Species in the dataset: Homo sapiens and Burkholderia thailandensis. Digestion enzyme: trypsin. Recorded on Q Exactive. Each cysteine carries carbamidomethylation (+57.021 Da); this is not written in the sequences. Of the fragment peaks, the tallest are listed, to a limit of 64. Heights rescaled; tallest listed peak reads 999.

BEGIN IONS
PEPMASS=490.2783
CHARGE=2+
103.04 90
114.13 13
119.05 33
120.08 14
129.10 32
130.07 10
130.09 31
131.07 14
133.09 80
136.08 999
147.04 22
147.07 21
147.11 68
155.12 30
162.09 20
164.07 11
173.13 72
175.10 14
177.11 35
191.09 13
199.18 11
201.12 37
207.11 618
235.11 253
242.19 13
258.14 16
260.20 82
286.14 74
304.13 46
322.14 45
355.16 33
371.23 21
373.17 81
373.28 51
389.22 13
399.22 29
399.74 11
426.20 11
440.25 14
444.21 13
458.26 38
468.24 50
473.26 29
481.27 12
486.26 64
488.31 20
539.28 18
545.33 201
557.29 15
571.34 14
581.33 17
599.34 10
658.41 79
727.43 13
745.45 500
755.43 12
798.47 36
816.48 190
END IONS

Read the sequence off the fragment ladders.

A precursor at m/z 490.2783 with charge 2+ means a neutral mass of 978.542 Da.

Reading from the C-terminal end, the y series starts at water plus a proton (19.018):
y1 147.11: +128.09 = K
y2 260.20: +113.09 = L/I
y3 373.28: +113.08 = L/I
y4 488.31: +115.03 = D
y5 545.33: +57.02 = G
y6 658.41: +113.08 = L/I
y7 745.45: +87.04 = S
y8 816.48: +71.03 = A
Gap from the last y ion to MH+: 163.07 = Y

Reading the b ions from the N-terminus, with a proton (1.007) as the start:
b2 235.11: +234.10 = maybe A + Y, or F + S, or H + P; order not shown
b3 322.14: +87.03 = S

The peptide YASIGDIIK is the match, with a theoretical mass of 978.539 Da. The ladders do not distinguish L from I.

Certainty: very high
Assignments: 129.10 y1-H2O+, 130.09 y1-NH3+, 136.08 immonium Y, 147.11 y1+, 173.13 internal SI-CO, 201.12 internal SI, 207.11 a2+, 235.11 b2+, 242.19 y2-H2O+, 258.14 internal SIG, 260.20 y2+, 286.14 internal IGD, 304.13 b3-H2O+, 322.14 b3+, 373.17 internal SIGD, 373.28 y3+, 399.22 internal IGDI, 399.74 y8-H2O++, 481.27 precursor-H2O++, 488.31 y4+, 545.33 y5+, 658.41 y6+, 727.43 y7-H2O+, 745.45 y7+, 798.47 y8-H2O+, 816.48 y8+